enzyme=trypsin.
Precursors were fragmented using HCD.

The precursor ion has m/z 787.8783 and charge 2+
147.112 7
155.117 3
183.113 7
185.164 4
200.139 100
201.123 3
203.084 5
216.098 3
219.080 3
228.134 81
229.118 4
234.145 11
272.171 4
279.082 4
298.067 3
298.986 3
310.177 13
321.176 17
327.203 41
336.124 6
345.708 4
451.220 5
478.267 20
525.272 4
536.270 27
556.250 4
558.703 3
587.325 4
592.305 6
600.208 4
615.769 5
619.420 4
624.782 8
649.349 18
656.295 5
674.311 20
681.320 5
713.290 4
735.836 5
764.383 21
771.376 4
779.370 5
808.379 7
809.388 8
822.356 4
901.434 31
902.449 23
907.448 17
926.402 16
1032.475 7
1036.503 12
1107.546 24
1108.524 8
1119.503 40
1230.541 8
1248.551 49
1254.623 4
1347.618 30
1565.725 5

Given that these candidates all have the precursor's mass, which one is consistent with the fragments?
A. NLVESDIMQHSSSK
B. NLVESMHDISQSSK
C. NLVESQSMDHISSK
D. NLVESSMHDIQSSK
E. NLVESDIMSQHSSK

NLVESMHDISQSSK, choice B.

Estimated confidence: firm, 99%
Ions assigned: 147.11 [y1], 234.15 [y2], 321.18 [y3], 536.27 [y5], 649.35 [y6], 764.38 [y7], 901.43 [y8], 451.22 [y8^2+], 1032.48 [y9], 1119.50 [y10], 1248.55 [y11], 624.78 [y11^2+], 1347.62 [y12], 228.13 [b2], 327.20 [b3], 674.31 [b6], 926.40 [b8], 1230.54 [y11-H2O], 615.77 [y11-H2O^2+], 310.18 [b3-NH3], 525.27 [b5-H2O], 200.14 [a2], 779.37 [precursor-NH3^2+], 183.11 [int(IS-H2O)], 201.12 [int(IS)], 216.10 [int(SQ)], 219.08 [int(SM)], 229.12 [int(VE)]
Likely interfering peptide: STM[Oxidation]MAEVTDNPAYK/2 at m/z 787.35, with 336.12 [b3], 478.27 [y4], 592.31 [y5], 808.38 [y7], 907.45 [y8]